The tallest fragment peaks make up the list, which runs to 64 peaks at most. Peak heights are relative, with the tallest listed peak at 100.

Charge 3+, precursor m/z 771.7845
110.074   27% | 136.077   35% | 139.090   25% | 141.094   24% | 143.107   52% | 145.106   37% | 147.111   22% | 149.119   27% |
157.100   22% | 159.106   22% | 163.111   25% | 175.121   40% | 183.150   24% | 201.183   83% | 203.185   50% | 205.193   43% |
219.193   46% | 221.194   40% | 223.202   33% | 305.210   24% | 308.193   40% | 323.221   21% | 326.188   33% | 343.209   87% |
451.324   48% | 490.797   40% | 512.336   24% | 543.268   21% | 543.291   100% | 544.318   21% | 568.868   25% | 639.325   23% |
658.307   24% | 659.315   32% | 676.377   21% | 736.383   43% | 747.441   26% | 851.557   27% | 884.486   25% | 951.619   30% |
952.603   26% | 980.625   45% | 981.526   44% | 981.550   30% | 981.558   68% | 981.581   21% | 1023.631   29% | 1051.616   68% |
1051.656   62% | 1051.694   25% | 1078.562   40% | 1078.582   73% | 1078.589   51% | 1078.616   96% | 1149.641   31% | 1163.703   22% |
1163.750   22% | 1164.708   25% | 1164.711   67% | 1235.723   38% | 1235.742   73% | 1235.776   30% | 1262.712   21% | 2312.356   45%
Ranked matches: {"[+304.2054]-K[+304.2054]NEALAPPLLDAEPAR": "near certain, 99%"}
Calculated mass: 2312.3314 Da; Source protein: Alpha-1,6-mannosyl-glycoprotein 2-beta-N-acetylglucosaminyltransferase (MGAT2, A0ABI7WHI7); Position in protein: 33-48; Taxon: Felis catus; Measured neutral mass: 2312.332 Da; Residues the ladder does not order: K1-N2, A12-E13, P14-A15
Assigned peaks:
110.074   27% [?] | 136.077   35% [?] | 139.090   25% [?] | 141.094   24% [?] | 143.107   52% [?] | 145.106   37% [?] | 147.111   22% [?] | 149.119   27% [?] |
157.100   22% [?] | 159.106   22% [?] | 163.111   25% [?] | 175.121   40% [y1] | 183.150   24% [?] | 201.183   83% [?] | 203.185   50% [?] | 205.193   43% [?] |
219.193   46% [?] | 221.194   40% [?] | 223.202   33% [?] | 305.210   24% [intact tag] | 308.193   40% [?] | 323.221   21% [?] | 326.188   33% [y3-NH3] | 343.209   87% [y3] |
451.324   48% [?] | 490.797   40% [b3²⁺] | 512.336   24% [?] | 543.268   21% [?] | 543.291   100% [y5] | 544.318   21% [?] | 568.868   25% [?] | 639.325   23% [?] |
658.307   24% [y6] | 659.315   32% [?] | 676.377   21% [?] | 736.383   43% [?] | 747.441   26% [?] | 851.557   27% [b2] | 884.486   25% [y8] | 951.619   30% [?] |
952.603   26% [a3] | 980.625   45% [?] | 981.526   44% [y9] | 981.550   30% [?] | 981.558   68% [?] | 981.581   21% [?] | 1023.631   29% [?] | 1051.616   68% [b4] |
1051.656   62% [?] | 1051.694   25% [?] | 1078.562   40% [?] | 1078.582   73% [?] | 1078.589   51% [y10] | 1078.616   96% [?] | 1149.641   31% [y11] | 1163.703   22% [?] |
1163.750   22% [?] | 1164.708   25% [?] | 1164.711   67% [b5] | 1235.723   38% [?] | 1235.742   73% [b6] | 1235.776   30% [?] | 1262.712   21% [y12] | 2312.356   45% [?]

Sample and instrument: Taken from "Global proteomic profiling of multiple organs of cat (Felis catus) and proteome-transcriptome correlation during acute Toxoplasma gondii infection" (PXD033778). Taxon: Felis catus. Conditions of this sample: time: 7 days post-infection. Digestion: trypsin. Measured on TripleTOF 5600.